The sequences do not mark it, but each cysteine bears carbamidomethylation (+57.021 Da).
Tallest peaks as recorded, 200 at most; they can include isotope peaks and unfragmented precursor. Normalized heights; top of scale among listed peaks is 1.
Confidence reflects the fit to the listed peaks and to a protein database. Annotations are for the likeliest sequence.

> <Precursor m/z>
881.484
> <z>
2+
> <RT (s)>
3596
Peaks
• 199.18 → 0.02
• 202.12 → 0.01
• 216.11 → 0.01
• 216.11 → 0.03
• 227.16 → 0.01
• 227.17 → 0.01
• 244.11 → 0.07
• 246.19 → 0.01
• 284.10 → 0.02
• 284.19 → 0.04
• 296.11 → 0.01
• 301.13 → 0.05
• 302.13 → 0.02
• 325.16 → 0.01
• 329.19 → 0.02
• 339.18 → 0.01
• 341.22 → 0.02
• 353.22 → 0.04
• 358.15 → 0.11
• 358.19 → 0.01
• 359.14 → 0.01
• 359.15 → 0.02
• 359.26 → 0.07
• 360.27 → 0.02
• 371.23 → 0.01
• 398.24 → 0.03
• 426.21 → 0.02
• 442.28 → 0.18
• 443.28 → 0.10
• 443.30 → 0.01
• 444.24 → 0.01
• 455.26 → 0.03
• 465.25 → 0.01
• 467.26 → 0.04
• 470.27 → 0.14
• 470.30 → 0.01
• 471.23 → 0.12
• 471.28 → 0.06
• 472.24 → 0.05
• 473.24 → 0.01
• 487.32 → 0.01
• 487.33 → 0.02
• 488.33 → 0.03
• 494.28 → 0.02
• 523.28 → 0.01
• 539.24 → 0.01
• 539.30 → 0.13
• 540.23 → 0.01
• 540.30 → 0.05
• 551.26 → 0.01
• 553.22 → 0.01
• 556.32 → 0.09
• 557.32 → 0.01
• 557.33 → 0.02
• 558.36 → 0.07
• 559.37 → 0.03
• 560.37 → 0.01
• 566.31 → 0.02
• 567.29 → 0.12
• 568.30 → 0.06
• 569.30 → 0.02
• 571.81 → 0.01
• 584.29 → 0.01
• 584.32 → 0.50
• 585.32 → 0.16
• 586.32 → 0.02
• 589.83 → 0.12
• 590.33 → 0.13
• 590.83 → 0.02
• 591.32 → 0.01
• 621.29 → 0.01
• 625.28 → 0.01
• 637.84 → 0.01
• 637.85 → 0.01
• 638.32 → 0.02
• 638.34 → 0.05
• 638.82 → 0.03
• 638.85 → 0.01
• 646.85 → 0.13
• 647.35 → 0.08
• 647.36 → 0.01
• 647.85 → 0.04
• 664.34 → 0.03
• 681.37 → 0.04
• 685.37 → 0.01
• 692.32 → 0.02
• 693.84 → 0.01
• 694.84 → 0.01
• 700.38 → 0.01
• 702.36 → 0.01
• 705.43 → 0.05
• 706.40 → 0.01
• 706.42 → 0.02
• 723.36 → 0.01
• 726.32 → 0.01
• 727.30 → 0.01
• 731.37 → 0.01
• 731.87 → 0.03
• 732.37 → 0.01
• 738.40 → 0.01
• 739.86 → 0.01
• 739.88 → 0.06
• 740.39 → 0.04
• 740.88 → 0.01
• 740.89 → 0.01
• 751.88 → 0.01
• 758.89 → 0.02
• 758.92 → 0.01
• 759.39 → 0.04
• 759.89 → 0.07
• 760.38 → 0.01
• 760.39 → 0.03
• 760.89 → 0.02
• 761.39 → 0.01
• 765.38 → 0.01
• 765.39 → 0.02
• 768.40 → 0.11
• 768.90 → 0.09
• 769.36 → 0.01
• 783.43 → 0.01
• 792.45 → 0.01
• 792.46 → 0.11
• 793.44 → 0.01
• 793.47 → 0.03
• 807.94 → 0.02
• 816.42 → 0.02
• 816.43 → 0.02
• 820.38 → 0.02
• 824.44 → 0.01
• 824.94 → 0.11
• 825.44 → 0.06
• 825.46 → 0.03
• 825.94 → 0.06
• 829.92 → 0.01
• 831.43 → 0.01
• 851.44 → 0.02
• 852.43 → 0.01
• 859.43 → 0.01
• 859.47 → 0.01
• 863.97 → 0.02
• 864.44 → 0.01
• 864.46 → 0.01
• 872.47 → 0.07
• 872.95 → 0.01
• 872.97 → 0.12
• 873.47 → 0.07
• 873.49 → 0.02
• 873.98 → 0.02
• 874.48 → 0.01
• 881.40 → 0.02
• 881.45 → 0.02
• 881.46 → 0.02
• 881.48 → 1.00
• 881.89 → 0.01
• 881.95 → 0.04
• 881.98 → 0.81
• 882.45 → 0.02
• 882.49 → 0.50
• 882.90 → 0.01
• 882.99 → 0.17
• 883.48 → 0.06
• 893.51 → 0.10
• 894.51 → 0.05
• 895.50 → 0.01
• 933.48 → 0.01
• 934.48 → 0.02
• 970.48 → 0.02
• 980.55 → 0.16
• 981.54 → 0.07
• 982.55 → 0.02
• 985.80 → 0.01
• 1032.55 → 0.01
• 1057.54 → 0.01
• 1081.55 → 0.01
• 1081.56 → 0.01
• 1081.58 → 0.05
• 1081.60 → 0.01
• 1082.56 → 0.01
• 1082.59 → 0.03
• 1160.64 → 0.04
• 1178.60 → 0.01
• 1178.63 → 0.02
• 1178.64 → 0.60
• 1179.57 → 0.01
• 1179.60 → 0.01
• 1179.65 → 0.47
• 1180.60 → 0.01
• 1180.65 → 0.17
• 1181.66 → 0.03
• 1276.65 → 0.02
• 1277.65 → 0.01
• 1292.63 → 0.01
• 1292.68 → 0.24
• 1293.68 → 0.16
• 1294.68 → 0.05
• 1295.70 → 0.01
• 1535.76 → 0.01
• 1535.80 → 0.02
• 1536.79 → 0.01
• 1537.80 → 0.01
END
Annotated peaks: y2 at 246.19, y3 at 359.26, y4 at 487.33, y5 at 558.36, y6 at 705.43, y7 at 792.46, y8 at 893.51, y9 at 980.55, y10 at 1081.58, y11 at 1178.64, y11²⁺ at 589.83, y12 at 1292.68, y12²⁺ at 646.85, y13²⁺ at 739.88, y14 at 1535.80, y14²⁺ at 768.40, y15²⁺ at 824.94, b2 at 227.17, b3 at 284.19, b4 at 470.27, b5 at 584.32, b6 at 681.37, b9 at 970.48, b10 at 1057.54, y4-NH3 at 470.30, y11-H2O at 1160.64, y12-H2O²⁺ at 637.84, y12-NH3²⁺ at 638.34, y13-NH3²⁺ at 731.37, y14-H2O²⁺ at 759.39, y14-NH3²⁺ at 759.89, y15-NH3²⁺ at 816.42, b5-H2O at 566.31, b5-NH3 at 567.29, b6-NH3 at 664.34, b7-NH3 at 765.39, b8-H2O at 851.44, b8-NH3 at 852.43, a2 at 199.18, a4 at 442.28, a5 at 556.32, precursor-H2O²⁺ at 872.47, precursor-NH3²⁺ at 872.97, precursor²⁺ at 881.48, WN internal at 301.13, QLV internal at 341.22, GWN internal at 358.15, LGWN internal at 471.23, PTSTSF internal at 621.29, GWN internal M+1 at 359.15, y3 M+1 at 360.27, a4 M+1 at 443.28, b4 M+1 at 471.28, LGWN internal M+1 at 472.24, a5 M+1 at 557.32, b5-NH3 M+1 at 568.30, b5-NH3 M+2 at 569.30, b5 M+1 at 585.32, b5 M+2 at 586.32, y11²⁺ M+1 at 590.33, y11²⁺ M+2 at 590.83, y11²⁺ M+3 at 591.32, y12²⁺ M+1 at 647.35, y12²⁺ M+2 at 647.85, y14-NH3²⁺ M+1 at 760.39, y14-NH3²⁺ M+2 at 760.89, y14-NH3²⁺ M+3 at 761.39, y14²⁺ M+1 at 768.90, y7 M+1 at 793.47, y15²⁺ M+1 at 825.44, y15²⁺ M+2 at 825.94, precursor-NH3²⁺ M+1 at 873.47, precursor²⁺ M+1 at 881.98, precursor²⁺ M+2 at 882.49, precursor²⁺ M+3 at 882.99, y8 M+1 at 894.51, y9 M+1 at 981.54, y9 M+2 at 982.55, y10 M+1 at 1082.59, y11 M+1 at 1179.65, y11 M+2 at 1180.65, y12 M+1 at 1293.68, y12 M+2 at 1294.68, y14 M+1 at 1536.79, y14 M+2 at 1537.80
Candidate: ILGWNPTSTSFAQLVK
Assignment confidence: 0.99
Molecular formula: C82H128N20O23 | Theoretical neutral mass: 1760.9461 Da | Share of listed intensity explained: 82% | Bond coverage: 14 of 15 | Protein: GDP-mannose 4,6-dehydratase (gmd, A0ABY6HZN3) | Position in protein: 323-338 | Organism: Candidatus Lokiarchaeum

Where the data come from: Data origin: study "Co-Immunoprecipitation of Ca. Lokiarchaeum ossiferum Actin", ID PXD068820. The sample under study is from Candidatus Lokiarchaeum ossiferum. Conditions of this sample: material: formaldehyde-crosslinked cell lysate; treatment: IgG beads (control); extract: immunoprecipitation, on-bead digest. Protease for the digest: trypsin. Instrument | timsTOF HT.